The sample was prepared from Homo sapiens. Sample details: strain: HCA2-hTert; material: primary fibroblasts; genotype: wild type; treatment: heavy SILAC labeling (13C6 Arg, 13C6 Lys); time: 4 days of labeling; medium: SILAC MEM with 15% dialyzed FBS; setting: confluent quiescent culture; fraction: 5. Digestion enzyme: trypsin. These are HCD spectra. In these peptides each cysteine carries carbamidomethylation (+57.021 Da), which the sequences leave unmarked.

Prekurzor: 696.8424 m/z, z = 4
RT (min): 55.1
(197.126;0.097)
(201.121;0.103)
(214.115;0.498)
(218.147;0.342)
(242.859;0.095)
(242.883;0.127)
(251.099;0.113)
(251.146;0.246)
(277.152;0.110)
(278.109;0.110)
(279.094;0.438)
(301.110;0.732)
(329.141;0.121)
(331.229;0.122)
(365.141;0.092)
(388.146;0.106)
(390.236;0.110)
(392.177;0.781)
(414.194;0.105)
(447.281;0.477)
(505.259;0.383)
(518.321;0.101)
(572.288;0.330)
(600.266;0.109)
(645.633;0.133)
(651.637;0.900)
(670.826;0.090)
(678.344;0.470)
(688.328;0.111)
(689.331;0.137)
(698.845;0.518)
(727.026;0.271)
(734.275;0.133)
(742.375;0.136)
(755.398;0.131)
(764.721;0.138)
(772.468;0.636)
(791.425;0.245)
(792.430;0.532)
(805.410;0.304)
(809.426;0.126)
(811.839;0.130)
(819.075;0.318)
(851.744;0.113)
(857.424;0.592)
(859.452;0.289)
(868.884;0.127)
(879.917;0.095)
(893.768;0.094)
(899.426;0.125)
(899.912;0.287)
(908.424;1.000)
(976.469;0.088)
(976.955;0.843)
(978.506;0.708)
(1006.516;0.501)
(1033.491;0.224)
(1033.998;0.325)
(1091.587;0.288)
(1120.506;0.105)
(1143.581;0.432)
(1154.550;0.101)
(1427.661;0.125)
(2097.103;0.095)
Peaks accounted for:
201.121	y2-NH3
214.115	b2
218.147	y2
251.099	int DY-CO
251.146	int IH
277.152	int YL
279.094	int DY
329.141	b3
331.229	y3
390.236	int YLL
392.177	int DYL
505.259	int DYLL
572.288	y10++
651.637	y18+++
689.331	y19+++
727.026	y20+++
764.721	y21+++
819.075	y22+++
857.424	y23+++
859.452	y8
879.917	y16++
899.426	y17-H2O++
899.912	y17-NH3++
908.424	y17++
976.955	y18++
1006.516	y9
1033.491	y19++
1033.998	y19++ isotope
1143.581	y10
1427.661	b13
Proposed peptides:
1) NVDYLLIHGTADDNVHFQNSAQIAK as its M+1 isotope | 90%
Mods: none | Elemental formula: C122H187N35O40 | Monoisotopic mass: 2782.3675 Da | Backbone bonds with an ion: 14 of 24 | Protein: Prolyl endopeptidase FAP (FAP, Q12884) | Species: Homo sapiens | Measured neutral mass: 2783.340 Da (M+1 peak)